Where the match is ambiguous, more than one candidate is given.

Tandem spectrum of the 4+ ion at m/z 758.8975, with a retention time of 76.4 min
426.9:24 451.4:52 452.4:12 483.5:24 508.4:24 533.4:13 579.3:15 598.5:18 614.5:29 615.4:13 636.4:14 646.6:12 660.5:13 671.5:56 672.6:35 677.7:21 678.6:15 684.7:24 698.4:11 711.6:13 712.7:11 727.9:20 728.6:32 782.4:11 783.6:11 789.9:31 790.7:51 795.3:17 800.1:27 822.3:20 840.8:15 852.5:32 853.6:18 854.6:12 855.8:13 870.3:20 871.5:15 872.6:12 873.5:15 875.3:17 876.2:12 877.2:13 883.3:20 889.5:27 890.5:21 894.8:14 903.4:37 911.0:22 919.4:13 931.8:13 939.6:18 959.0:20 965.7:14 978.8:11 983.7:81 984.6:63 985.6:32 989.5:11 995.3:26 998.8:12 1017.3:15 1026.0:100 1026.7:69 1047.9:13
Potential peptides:
- (+304.21)-VSEYSLPSDATGPFVLSGYSGYK(+304.21) (0.99)
Formula: C125[13C]14H210N30[15N]2O43
Intensity explained: 30%
Observed mass: 3031.561 Da
Residues whose order the peaks leave open: V1-L6, P7-A10, G12-S20
Ions assigned:
ion	m/z
y(1)	451.4
y(1) isotope	452.4
y(2)	614.5
y(2) isotope	615.4
y(3)	671.5
b(11) 2+	727.9
y(12) 2+	789.9
y(13) 2+	840.8
b(5)-H2O	852.5
b(5)-H2O isotope	853.6
b(6)	983.7
y(17) 2+	1026.0

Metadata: The sample under study is from Rattus rattus. Conditions of this sample: material: INS-1E insulinoma cells; strain: INS-1E. Proteolysis was carried out with trypsin. Instrument: LTQ Orbitrap Velos; fragmentation: CID. Fragment tolerance: 0.5 m/z.